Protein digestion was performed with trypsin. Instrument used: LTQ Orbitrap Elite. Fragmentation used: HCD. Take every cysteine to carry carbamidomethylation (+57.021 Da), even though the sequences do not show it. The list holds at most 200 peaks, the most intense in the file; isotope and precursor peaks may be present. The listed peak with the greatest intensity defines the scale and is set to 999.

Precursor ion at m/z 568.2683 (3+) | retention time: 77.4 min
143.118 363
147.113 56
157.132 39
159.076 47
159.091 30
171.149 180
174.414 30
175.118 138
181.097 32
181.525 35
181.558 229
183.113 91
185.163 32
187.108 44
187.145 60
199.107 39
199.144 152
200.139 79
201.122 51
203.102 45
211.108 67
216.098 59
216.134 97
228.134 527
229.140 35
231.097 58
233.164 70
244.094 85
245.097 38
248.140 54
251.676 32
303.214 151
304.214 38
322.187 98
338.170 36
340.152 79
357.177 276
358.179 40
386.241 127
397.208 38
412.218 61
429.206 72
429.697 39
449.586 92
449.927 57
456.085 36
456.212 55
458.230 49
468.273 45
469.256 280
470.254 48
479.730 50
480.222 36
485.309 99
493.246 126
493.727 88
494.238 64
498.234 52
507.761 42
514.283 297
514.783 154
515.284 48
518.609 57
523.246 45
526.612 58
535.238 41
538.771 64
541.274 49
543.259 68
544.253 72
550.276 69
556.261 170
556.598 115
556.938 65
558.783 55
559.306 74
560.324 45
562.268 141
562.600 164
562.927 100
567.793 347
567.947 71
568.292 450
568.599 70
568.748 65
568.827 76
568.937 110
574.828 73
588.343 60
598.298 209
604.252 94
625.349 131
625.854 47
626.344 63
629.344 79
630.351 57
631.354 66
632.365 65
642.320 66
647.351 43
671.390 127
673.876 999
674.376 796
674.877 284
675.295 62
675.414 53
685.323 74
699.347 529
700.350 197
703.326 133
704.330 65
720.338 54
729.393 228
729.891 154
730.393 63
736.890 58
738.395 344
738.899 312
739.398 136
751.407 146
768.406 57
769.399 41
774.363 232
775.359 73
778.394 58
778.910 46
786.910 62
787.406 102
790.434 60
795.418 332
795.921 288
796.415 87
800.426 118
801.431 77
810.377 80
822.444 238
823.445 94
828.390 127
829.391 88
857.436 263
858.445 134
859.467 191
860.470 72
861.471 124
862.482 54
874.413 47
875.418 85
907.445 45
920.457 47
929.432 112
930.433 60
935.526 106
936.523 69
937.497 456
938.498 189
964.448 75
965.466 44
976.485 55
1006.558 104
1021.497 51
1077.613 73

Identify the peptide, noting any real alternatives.
M(ox)FHATVATETEFFR
How sure: firm, 99%

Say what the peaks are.
- y_1, 175.118
- y_2, 322.187
- b_8-H2O(2+), 429.206
- y_7-H2O(2+), 456.212
- y_3, 469.256
- b_9-H2O(2+), 493.727
- y_9-H2O(2+), 541.274
- b_10-H2O(2+), 544.253
- y_9(2+), 550.276
- parent-H2O(3+), 562.268
- parent-NH3(3+), 562.600
- y_4, 598.298
- b_5, 604.252
- b_6-H2O, 685.323
- y_5, 699.347
- y_5 13C, 700.350
- b_6, 703.326
- b_6 13C, 704.330
- b_7, 774.363
- y_6-H2O, 810.377
- y_6, 828.390
- y_6 13C, 829.391
- b_8, 875.418
- y_7, 929.432
- y_7 13C, 930.433

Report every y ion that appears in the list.
y1, y2, y3, y4, y5, y6, y7 and y9.

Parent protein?
Pyrin and HIN domain-containing protein 1-like (Ifi214, Q504N7), residues 255 to 268; number of other genes with the same peptide: 5.

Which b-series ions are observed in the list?
b5, b6, b7 and b8.

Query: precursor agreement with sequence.
The expected m/z is 568.2680, making the error +0.6 ppm.